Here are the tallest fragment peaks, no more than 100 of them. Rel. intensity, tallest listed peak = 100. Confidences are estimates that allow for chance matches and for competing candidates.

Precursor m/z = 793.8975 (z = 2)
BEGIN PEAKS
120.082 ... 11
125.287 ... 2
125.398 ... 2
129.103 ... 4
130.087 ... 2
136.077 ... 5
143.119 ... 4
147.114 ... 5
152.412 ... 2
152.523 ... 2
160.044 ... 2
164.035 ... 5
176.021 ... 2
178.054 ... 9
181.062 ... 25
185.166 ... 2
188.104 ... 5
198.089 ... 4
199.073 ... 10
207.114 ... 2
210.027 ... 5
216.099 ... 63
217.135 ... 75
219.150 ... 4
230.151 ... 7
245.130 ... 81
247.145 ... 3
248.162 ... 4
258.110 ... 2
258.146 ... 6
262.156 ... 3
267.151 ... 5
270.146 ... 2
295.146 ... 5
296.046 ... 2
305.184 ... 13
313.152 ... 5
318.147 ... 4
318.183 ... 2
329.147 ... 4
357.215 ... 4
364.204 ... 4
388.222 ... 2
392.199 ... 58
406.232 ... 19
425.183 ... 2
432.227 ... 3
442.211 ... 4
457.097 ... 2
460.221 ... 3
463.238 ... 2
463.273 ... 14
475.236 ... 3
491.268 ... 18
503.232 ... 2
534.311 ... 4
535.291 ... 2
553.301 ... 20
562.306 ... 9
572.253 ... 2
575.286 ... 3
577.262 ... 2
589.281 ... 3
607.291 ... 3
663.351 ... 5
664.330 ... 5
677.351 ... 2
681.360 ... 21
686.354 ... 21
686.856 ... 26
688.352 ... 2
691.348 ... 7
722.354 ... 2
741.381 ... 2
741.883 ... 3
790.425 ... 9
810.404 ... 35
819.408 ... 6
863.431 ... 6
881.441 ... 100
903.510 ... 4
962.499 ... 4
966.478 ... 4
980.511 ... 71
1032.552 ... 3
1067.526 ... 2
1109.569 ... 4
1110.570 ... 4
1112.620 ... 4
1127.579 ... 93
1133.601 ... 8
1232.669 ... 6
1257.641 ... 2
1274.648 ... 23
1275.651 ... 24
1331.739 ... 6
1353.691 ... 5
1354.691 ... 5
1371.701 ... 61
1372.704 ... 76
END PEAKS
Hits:
1. SQPFFVAEQFTGTK (secure)
Chemical formula: C74H107N17O22; Theoretical neutral mass: 1585.7777 Da; Mass error: +1.8 ppm; Matched intensity: 85%; Backbone bonds with an ion: 12 of 13; Species: Kuenenia stuttgartiensis; Precursor neutral mass: 1585.780 Da; Termini: one end was not made by the enzyme; Stretches of unproven order: S1-Q2
Matched peaks: imm(F) = 120.082 | y1-H2O+ = 129.103 | y1-NH3+ = 130.087 | y1+ = 147.114 | a2+ = 188.104 | b2-H2O+ = 198.089 | b2-NH3+ = 199.073 | b2+ = 216.099 | int. PF-CO = 217.135 | int. FV-CO = 219.150 | y2-H2O+ = 230.151 | int. PF = 245.130 | int. FV = 247.145 | y2+ = 248.162 | int. EQ = 258.110 | int. FF-CO = 267.151 | int. FF = 295.146 | y3+ = 305.184 | b3+ = 313.152 | int. FVA = 318.183 | int. AEQ = 329.147 | y4-H2O+ = 388.222 | int. PFF = 392.199 | y4+ = 406.232 | a4+ = 432.227 | b4-H2O+ = 442.211 | b4+ = 460.221 | int. PFFV = 491.268 | y5-H2O+ = 535.291 | y5+ = 553.301 | int. PFFVA = 562.306 | b5-H2O+ = 589.281 | b5+ = 607.291 | y6-H2O+ = 663.351 | y6-NH3+ = 664.330 | y12-H2O++ = 677.351 | y6+ = 681.360 | y12++ = 686.354 | y12++ isotope = 686.856 | b6-H2O+ = 688.352 | int. PFFVAE = 691.348 | y13-H2O++ = 741.381 | y13-H2O++ isotope = 741.883 | y7+ = 810.404 | y8-H2O+ = 863.431 | y8+ = 881.441 | y9-H2O+ = 962.499 | y9+ = 980.511 | y10-H2O+ = 1109.569 | y10-H2O+ isotope = 1110.570 | y10+ = 1127.579 | y11+ = 1274.648 | y11+ isotope = 1275.651 | y12-H2O+ = 1353.691 | y12-H2O+ isotope = 1354.691 | y12+ = 1371.701 | y12+ isotope = 1372.704

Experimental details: The sample was prepared from Candidatus Kuenenia stuttgartensis. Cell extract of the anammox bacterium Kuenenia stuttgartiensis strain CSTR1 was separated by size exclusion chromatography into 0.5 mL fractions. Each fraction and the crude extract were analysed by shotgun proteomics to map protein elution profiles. Digestion of the proteins employed trypsin. These are HCD spectra acquired on Orbitrap Fusion.